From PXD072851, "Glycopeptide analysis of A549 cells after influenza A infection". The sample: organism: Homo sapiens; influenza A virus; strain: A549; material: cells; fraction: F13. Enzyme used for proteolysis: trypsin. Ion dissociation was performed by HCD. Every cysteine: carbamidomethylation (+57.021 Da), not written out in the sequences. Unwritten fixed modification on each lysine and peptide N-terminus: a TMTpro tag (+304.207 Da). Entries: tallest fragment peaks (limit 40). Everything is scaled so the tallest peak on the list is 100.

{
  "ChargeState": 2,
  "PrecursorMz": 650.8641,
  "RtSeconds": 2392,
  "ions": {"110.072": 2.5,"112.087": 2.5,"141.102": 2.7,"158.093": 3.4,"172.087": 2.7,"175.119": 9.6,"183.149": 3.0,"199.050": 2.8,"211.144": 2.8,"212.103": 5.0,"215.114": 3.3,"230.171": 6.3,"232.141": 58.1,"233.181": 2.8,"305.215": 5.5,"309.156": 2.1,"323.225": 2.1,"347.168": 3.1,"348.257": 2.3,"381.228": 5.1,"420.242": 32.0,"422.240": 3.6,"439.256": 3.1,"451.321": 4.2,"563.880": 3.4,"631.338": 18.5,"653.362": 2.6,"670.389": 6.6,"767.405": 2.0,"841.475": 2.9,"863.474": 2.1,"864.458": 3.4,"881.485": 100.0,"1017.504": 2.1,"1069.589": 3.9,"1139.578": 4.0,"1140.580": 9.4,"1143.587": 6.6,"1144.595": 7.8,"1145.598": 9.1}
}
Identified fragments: 175.119 is y1, 232.141 is y2, 347.168 is y3, 670.389 is y6, 881.485 is y8, 420.242 is b1, 631.338 is b3, 841.475 is b5, 1069.589 is b7, 158.093 is y1-NH3, 215.114 is y2-NH3, 653.362 is y6-NH3, 767.405 is y7-NH3, 863.474 is y8-H2O, 864.458 is y8-NH3, 183.149 is PI-CO internal, 211.144 is PI internal, 212.103 is PN internal, 309.156 is PNP internal, 422.240 is PNPI internal, 439.256 is PIID internal, 112.087 is imm(R-NH3), 305.215 is whole tag
Plausible peptides: {"DPNPIIDGR": "near certain"}
Mods: only the fixed ones; Calculated monoisotopic mass: 1299.7108 Da; Precursor error: +2.2 ppm; Bond coverage: 6 of 8; Precursor neutral mass: 1299.714 Da